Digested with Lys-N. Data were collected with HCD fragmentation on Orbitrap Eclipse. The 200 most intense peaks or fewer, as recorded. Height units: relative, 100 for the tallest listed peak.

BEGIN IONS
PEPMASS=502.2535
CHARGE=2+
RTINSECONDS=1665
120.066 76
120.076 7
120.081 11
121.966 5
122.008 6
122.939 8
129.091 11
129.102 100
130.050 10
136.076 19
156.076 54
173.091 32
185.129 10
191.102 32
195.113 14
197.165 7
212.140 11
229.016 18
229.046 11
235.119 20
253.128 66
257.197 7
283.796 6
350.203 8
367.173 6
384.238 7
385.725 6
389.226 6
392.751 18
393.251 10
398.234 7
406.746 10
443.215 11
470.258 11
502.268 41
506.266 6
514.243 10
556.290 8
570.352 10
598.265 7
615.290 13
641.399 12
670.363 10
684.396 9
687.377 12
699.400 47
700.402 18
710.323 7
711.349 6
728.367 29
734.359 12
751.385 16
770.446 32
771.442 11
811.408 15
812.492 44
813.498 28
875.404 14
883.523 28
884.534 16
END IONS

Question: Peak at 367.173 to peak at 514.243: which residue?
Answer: It works out to 147.070, which fits phenylalanine (F) (residue mass 147.068).

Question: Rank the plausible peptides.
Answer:
- KM(ox)LTFNPH (0.99)

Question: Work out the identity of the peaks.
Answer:
- 120.081: imm(F)
- 156.076: y1
- 212.140: b2-CH4SO
- 235.119: y2-H2O
- 253.128: y2
- 367.173: y3
- 389.226: b3
- 470.258: prec-CH4SO²⁺
- 514.243: y4
- 598.265: y5-NH3
- 615.290: y5
- 711.349: y6-NH3
- 728.367: y6
- 734.359: b6-NH3
- 751.385: b6
- 811.408: y7-CH4SO
- 875.404: y7

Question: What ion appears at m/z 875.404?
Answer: The ion y7 gives the peak at m/z 875.404; it corresponds to the last 7 residues (MLTFNPH), charge 1+.

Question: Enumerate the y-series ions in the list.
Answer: y1, y2, y3, y4, y5, y6 and y7.

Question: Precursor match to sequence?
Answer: The calculated m/z equals 502.2551; accordingly, the error equals -3.2 ppm.

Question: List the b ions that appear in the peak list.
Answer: b3 and b6.